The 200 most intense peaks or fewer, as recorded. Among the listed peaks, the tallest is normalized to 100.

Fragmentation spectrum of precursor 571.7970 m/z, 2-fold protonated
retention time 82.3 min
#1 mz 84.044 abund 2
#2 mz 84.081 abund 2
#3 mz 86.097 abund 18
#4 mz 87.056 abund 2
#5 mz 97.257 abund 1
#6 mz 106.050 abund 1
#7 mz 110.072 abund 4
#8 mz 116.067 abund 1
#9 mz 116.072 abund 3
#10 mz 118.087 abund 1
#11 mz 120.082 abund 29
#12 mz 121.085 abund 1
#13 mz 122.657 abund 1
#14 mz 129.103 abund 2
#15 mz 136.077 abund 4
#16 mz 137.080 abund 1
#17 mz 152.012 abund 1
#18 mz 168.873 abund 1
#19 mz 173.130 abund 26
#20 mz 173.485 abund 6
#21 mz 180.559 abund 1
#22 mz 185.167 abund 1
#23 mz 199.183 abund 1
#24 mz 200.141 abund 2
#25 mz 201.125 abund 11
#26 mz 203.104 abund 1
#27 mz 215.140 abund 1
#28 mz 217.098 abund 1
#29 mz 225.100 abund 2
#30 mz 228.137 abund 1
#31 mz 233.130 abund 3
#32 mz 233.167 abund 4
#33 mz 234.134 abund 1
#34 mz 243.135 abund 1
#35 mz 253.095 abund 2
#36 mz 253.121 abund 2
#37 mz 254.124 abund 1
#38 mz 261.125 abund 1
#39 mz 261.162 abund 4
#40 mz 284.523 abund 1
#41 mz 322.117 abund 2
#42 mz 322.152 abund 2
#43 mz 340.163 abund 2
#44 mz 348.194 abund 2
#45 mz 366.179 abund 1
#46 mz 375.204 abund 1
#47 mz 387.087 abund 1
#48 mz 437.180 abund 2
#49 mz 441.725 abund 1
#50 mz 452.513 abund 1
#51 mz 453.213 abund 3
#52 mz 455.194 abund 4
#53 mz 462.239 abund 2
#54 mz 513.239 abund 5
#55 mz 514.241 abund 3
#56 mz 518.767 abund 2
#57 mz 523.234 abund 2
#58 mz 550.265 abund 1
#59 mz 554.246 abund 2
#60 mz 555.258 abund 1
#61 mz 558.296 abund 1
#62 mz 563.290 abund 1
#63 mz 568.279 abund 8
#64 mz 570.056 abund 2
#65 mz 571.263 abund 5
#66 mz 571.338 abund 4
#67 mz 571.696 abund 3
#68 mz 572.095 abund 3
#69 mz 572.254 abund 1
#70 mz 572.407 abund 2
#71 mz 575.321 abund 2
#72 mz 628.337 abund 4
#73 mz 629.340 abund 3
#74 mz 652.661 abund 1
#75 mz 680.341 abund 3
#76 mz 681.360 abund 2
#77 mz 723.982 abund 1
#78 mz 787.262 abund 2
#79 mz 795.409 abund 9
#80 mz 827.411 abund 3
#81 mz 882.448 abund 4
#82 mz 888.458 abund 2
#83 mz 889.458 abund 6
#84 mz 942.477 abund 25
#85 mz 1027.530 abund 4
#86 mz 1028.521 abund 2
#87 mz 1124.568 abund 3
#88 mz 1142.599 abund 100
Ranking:
#1 SLFNIIDHSP, firm
Calculated mass: 1141.5768 Da; Bonds covered: 8 of 9; Protein match: Microtubule cross-linking factor 1 (MTCL1, Q9Y4B5); Location: 1764-1773; Organism: Homo sapiens; Measured neutral mass: 1141.579 Da
Peaks accounted for: 116.072 y1; 203.104 y2; 340.163 y3; 455.194 y4; 568.279 y5; 681.360 y6; 795.409 y7; 942.477 y8; 201.125 b2; 348.194 b3; 462.239 b4; 575.321 b5; 1027.530 b9; 322.152 y3-H2O; 437.180 y4-H2O; 550.265 y5-H2O; 558.296 b5-NH3; 173.130 a2; 563.290 precursor-NH3^2+; 1142.599 precursor; 200.141 int. NI-CO; 225.100 int. HS; 228.137 int. NI; 233.167 int. LF-CO; 253.095 int. DH; 261.162 int. LF; 366.179 int. IDH; 375.204 int. LFN; 453.213 int. IDHS; 86.097 imm(L/I); 87.056 imm(N); 110.072 imm(H); 120.082 imm(F); 121.085 imm(F) 13C

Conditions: The sample was sourced from Homo sapiens. Conditions of this sample: run type: fraction series; strain: SK-N-MC expressing HLA-A*02:01; material: cells; health: Ewing sarcoma; treatment: untreated; extract: HLA class I peptides (bb7.2 immunoprecipitation); fraction: 2. Peptides analyzed as is, no protease digest. Note that the instrument was Orbitrap Fusion.